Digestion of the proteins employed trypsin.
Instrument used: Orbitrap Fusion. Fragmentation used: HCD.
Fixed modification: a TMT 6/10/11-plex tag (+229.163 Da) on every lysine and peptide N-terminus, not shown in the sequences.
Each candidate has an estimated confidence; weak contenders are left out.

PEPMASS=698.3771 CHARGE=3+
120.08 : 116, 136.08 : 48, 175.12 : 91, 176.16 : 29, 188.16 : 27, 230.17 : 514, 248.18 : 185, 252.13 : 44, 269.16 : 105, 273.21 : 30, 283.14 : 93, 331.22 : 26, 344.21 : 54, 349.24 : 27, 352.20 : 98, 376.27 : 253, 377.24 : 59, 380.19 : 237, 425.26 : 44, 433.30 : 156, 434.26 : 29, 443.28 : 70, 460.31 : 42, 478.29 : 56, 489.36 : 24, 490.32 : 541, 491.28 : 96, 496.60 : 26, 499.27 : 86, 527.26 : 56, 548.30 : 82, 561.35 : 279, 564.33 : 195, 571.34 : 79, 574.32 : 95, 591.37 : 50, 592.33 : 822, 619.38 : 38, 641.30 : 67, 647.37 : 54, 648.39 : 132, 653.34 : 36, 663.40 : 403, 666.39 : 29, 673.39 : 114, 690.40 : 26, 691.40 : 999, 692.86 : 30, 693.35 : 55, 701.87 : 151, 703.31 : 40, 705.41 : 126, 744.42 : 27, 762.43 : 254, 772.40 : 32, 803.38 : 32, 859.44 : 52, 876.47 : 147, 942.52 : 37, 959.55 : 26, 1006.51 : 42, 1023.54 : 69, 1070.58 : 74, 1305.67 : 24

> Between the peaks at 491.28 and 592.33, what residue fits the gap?
Gap 101.05: threonine (T), residue mass 101.05.

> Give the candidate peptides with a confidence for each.
FGGTVPPGQFNGGSAGGK, almost certain

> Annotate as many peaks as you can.
y1 = 376.27 | y2 = 433.30 | y3 = 490.32 | y4 = 561.35 | y5 = 648.39 | y6 = 705.41 | y7 = 762.43 | y8 = 876.47 | y9 = 1023.54 | y12 = 1305.67 | y12²⁺ = 653.34 | y13²⁺ = 701.87 | b1 = 377.24 | b2 = 434.26 | b3 = 491.28 | b4 = 592.33 | b5 = 691.40 | b8 = 942.52 | b9 = 1070.58 | y7-H2O = 744.42 | y8-NH3 = 859.44 | y9-NH3 = 1006.51 | y13-H2O²⁺ = 692.86 | y13-NH3²⁺ = 693.35 | b4-H2O = 574.32 | b5-H2O = 673.39 | a1 = 349.24 | a4 = 564.33 | a5 = 663.40 | internal PPG = 252.13 | internal PGQ = 283.14 | internal PPGQ = 380.19 | internal PPGQF = 527.26 | internal PPGQFN = 641.30 | Imm-F = 120.08 | intact tag = 230.17

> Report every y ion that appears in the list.
y1, y2, y3, y4, y5, y6, y7, y8, y9, y12 and y13.

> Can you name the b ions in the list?
b1, b2, b3, b4, b5, b8 and b9.